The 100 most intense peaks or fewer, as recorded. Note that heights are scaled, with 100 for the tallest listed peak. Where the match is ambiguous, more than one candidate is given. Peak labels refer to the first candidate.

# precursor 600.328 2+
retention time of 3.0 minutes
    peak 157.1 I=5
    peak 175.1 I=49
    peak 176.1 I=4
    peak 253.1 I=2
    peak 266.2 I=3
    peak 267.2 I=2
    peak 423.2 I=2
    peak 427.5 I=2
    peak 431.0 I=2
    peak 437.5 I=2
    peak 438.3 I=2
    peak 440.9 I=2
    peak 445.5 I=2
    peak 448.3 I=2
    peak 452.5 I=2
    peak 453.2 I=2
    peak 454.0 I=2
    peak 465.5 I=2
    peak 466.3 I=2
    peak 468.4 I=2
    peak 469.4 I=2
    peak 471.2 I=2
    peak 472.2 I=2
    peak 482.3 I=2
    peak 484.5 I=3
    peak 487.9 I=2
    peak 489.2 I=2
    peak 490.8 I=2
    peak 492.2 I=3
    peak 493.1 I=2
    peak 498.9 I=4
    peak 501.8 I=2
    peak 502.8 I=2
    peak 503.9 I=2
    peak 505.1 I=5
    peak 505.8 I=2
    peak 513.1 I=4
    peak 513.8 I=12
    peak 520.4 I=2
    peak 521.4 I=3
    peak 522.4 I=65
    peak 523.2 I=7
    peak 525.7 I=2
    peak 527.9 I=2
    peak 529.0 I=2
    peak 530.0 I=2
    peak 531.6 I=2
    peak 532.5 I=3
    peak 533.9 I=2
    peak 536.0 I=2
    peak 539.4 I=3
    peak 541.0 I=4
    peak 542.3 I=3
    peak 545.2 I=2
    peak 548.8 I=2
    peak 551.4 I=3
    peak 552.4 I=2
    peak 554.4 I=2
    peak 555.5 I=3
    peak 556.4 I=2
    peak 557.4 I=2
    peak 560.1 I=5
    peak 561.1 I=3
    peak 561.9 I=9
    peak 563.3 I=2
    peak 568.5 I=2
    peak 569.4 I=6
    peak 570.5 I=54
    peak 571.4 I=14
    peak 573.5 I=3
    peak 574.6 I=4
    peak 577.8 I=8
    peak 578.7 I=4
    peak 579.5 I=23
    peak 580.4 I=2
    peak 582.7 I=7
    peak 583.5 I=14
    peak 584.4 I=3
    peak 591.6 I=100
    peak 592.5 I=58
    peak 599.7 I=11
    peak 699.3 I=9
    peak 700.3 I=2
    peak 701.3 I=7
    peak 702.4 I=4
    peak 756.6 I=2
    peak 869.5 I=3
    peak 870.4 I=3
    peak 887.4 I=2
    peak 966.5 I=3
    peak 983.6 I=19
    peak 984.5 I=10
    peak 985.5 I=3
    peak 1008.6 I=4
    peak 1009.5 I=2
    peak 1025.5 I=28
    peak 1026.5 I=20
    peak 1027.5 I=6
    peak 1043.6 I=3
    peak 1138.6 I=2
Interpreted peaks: y1 175.1, y8 1043.6, y8^2 522.4, b4 570.5, b7 869.5, b8 1025.5, y1-H2O 157.1, b8-NH3 1008.6, p-H2O^2 591.6, b4 13C 571.4, b8-NH3 13C 1009.5, b8 13C 1026.5
Plausible peptides:
1. RLHYANNRR (confidence 85%)
Modified residues: none
Share of listed intensity explained: 47%
Bond coverage: 4 of 8
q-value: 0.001
Protein match: Autotaxin (ENPP2, Q13822)
Position in protein: 432-440
Species: Homo sapiens

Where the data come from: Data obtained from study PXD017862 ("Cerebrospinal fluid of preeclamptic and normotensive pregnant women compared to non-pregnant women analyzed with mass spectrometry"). Taxon: Homo sapiens. Sample conditions: material: cerebrospinal fluid. Proteolysis was carried out with trypsin. Run on Orbitrap Fusion Lumos. Fragment tolerance: 0.5 m/z.